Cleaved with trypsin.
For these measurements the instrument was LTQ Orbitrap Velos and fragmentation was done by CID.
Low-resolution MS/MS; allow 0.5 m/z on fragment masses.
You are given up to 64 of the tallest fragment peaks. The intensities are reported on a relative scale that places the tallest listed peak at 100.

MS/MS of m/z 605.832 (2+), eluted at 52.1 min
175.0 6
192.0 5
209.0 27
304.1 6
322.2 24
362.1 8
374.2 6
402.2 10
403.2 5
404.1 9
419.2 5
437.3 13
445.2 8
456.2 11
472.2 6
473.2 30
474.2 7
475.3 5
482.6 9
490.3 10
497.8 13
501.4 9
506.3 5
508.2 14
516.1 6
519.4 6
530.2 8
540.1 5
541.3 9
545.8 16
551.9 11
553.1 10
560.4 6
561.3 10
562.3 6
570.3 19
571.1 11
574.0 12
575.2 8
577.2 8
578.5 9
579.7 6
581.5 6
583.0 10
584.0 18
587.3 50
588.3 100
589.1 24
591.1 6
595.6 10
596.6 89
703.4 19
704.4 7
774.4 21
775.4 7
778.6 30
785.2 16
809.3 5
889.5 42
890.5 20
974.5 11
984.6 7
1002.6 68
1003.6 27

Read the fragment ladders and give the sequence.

Converting the precursor at m/z 605.832 (2+) to neutral mass gives 1209.649 Da.

y ions: C-terminus first, starting mass water plus a proton (19.018):
y1 175.0: +156.0 = R
y3 402.2: +227.2 = a gap that could be A + R, or K/Q + V, or L/I + N
y4 501.4: +99.2 = V
y6 703.4: +202.0 = a gap that could be A + M, or D + S, or T + T
y7 774.4: +71.0 = A
y8 889.5: +115.1 = D
y9 1002.6: +113.1 = L/I
From the last y ion up to MH+: 208.1 = a gap that could be A + H

The b ladder begins at 1.007 (a proton) and is read from the N-terminus:
b2 209.0: +208.0 = a gap that could be A + H
b3 322.2: +113.2 = L/I
b4 437.3: +115.1 = D
b5 508.2: +70.9 = A
b 809.3: +301.1 = a gap that could be D + W
Spacing between the final b ion and MH+ minus water: 383.3 = residues not identified by this step

These singly charged ions give only part of the sequence: [208.0 Da]LDA[202.0 Da]V[227.2 Da]R. Each L may be isoleucine.

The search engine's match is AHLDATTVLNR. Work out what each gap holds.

Gap 208.0 -> AH (208.096)
Gap 202.0 -> TT (202.095)
Gap 227.2 -> LN (227.127)
Total: 1209.647 Da calculated, 1209.649 Da from the precursor.

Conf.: almost certain, 99%
Annotated peaks: y1 at 175.0 | b2 at 209.0 | b3-H2O at 304.1 | b3 at 322.2 | y3 at 402.2 | b4-H2O at 419.2 | b4 at 437.3 | y8(2+) at 445.2 | b5-H2O at 490.3 | y4 at 501.4 | b5 at 508.2 | y10(2+) at 570.3 | precursor-H2O(2+) at 596.6 | y6 at 703.4 | y6 M+1 at 704.4 | y7 at 774.4 | y7 M+1 at 775.4 | b8 at 809.3 | y8 at 889.5 | y8 M+1 at 890.5 | y9-H2O at 984.6 | y9 at 1002.6 | y9 M+1 at 1003.6